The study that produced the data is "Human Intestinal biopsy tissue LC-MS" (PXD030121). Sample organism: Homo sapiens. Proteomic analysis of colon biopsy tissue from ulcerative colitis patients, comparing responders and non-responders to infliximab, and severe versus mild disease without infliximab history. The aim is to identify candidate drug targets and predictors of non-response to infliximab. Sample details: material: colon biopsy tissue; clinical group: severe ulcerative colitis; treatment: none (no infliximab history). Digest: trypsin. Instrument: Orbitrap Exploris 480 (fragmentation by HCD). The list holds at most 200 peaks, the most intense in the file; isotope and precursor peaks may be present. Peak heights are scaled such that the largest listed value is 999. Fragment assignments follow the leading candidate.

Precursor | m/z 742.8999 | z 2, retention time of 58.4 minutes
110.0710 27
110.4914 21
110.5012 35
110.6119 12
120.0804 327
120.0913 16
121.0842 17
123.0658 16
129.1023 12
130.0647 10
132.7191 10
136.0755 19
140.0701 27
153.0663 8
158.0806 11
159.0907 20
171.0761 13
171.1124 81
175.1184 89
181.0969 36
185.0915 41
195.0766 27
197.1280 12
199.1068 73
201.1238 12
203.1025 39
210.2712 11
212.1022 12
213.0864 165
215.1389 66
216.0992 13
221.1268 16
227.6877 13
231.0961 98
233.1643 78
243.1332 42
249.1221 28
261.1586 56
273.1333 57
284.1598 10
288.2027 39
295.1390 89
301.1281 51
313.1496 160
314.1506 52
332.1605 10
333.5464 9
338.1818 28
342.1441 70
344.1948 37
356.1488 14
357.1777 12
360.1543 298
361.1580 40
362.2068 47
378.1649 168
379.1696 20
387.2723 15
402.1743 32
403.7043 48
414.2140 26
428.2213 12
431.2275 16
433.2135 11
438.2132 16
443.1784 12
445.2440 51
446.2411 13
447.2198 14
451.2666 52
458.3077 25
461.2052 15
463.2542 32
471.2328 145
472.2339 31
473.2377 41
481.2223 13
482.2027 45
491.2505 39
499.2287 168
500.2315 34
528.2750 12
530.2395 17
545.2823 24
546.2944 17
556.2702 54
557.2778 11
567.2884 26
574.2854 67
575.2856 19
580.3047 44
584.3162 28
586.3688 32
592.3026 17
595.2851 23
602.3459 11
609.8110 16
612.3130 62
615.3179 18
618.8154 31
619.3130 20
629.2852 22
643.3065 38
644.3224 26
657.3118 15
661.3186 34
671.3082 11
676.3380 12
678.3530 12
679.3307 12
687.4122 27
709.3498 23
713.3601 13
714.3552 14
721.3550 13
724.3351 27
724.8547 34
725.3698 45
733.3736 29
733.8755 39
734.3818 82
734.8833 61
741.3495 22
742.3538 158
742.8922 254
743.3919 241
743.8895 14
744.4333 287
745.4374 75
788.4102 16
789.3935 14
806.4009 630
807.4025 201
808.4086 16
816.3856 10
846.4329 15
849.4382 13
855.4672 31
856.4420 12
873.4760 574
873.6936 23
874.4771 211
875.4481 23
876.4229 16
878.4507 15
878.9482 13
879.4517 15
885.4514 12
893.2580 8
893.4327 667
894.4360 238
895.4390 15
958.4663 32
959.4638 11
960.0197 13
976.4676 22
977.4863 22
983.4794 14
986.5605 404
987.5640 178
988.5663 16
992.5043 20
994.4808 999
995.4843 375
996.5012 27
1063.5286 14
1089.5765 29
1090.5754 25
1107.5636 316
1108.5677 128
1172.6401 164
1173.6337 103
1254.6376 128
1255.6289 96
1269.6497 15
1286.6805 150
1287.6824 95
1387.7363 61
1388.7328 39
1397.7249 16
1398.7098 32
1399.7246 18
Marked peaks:
175.1184	y(1) +R
288.2027	y(2) +L
387.2723	y(3) +V
458.3077	y(4) +A
586.3688	y(5) +Q
687.4122	y(6) +T
873.4760	y(8) +EG
986.5605	y(9) +I
1172.6401	y(10) +W
1286.6805	y(11) +N
1387.7363	y(12) +T
199.1068	b(2) +PT
313.1496	b(3) +N
499.2287	b(4) +W
612.3130	b(5) +I
855.4672	y(8)-H2O
856.4420	y(8)-NH3
1269.6497	y(11)-NH3
181.0969	b(2)-H2O
295.1390	b(3)-H2O
481.2223	b(4)-H2O
482.2027	b(4)-NH3
595.2851	b(5)-NH3
724.3351	b(6)-NH3
171.1124	a(2)
471.2328	a(4)
584.3162	a(5)
734.3818	p-NH3(2+)
742.8922	p(2+)
402.1743	int TNW
414.2140	int NWI
159.0907	imm. W
314.1506	b(3) isotope
472.2339	a(4) isotope
500.2315	b(4) isotope
734.8833	p-NH3(2+) isotope
743.3919	p(2+) isotope
743.8895	p(2+) 2nd isotope
874.4771	y(8) isotope
987.5640	y(9) isotope
988.5663	y(9) 2nd isotope
1173.6337	y(10) isotope
1287.6824	y(11) isotope
1388.7328	y(12) isotope
Candidate peptides:
1) PTNWIEGTQAVLR - fairly high
Modifications: none | Calculated mass: 1483.7783 Da | Taxon: Homo sapiens | Neutral mass: 1483.785 Da | Order not shown by the fragments: E6-G7